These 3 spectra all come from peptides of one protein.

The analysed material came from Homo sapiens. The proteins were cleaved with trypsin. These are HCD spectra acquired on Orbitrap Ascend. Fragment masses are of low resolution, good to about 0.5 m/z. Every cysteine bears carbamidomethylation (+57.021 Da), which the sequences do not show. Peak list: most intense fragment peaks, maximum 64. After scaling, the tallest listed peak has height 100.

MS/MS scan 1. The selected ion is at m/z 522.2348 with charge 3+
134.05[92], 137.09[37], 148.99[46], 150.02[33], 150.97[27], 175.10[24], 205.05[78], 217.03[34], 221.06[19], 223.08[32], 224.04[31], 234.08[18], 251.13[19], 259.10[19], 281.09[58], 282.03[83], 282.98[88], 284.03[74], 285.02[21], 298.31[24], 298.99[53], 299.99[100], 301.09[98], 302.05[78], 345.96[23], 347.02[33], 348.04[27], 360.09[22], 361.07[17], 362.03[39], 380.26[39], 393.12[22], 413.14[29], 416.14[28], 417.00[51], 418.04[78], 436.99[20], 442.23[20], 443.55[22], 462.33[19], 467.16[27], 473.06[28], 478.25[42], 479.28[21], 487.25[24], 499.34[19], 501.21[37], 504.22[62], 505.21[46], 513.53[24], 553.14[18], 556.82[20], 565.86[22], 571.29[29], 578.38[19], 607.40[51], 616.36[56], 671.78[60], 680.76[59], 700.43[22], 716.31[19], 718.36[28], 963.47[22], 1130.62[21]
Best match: NK(+8.01)ESK(+8.01)DPADETEAD
Probability correct: 99%
Close rivals: nothing close
Fragment annotation:
- y1, 134.05
- y2, 205.05
- b2, 251.13
- b3, 380.26
- b4, 467.16
- b6, 718.36
- b6++, 360.09
- b8++, 443.55
- b9++, 501.21
- b10, 1130.62
- b10++, 565.86
- b11++, 616.36
- b12++, 680.76
- b13++, 716.31
- b6-H2O, 700.43
- b10-H2O++, 556.82
- a2, 223.08
- b4++ or b2-NH3, 234.08

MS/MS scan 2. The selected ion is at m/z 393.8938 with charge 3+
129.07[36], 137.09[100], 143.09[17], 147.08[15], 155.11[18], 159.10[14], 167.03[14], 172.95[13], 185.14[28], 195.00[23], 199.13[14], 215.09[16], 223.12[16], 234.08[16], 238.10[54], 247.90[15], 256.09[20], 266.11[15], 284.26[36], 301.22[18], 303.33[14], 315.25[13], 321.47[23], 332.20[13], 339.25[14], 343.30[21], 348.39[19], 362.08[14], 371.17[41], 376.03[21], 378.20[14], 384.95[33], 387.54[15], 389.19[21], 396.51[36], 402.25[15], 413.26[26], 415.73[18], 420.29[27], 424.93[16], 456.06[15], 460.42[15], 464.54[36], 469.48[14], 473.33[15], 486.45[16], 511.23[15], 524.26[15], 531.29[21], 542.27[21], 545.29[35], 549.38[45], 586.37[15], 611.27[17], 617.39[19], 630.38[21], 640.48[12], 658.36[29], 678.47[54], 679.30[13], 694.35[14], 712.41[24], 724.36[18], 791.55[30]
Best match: DK(+8.01)HIEEVR(+10.01)K(+8.01)
Probability correct: 99%
Close rivals: nothing close
Fragment annotation:
- y1, 155.11
- y3, 420.29
- y4, 549.38
- y5, 678.47
- y6, 791.55
- y6++, 396.51
- y7++, 464.54
- b3, 389.19
- y1-H2O, 137.09
- y5 iso1, 679.30

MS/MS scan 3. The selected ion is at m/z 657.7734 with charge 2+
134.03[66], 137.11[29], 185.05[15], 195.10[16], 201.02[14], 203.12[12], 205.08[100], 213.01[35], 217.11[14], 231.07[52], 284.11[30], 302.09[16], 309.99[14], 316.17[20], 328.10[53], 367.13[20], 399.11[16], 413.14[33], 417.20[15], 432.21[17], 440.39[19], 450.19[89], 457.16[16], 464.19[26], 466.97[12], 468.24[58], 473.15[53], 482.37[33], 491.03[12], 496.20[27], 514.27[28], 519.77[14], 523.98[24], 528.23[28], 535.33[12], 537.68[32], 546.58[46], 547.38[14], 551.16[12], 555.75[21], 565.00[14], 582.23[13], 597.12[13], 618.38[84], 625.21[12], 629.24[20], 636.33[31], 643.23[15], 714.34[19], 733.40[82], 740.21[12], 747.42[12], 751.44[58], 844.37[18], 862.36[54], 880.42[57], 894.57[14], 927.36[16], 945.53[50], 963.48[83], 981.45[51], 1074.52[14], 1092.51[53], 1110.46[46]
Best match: ESK(+8.01)DPADETEAD
Probability correct: 99%
Close rivals: nothing close
Fragment annotation:
- y1, 134.03
- y2, 205.08
- b2, 217.11
- b4, 468.24
- b6, 636.33
- b7, 751.44
- b8, 880.42
- b9, 981.45
- b10, 1110.46
- b10++, 555.75
- y3-H2O, 316.17
- y4-H2O, 417.20
- b4-H2O, 450.19
- b8-H2O, 862.36
- b9-H2O, 963.48
- b10-H2O, 1092.51

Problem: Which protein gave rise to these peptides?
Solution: Stathmin (STMN1, P16949).

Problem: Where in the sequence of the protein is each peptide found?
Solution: DKHIEEVRK (127-135), NKESKDPADETEAD (136-149), ESKDPADETEAD (138-149).

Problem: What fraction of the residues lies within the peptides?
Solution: Coverage by residue: 23 of 149 (15%).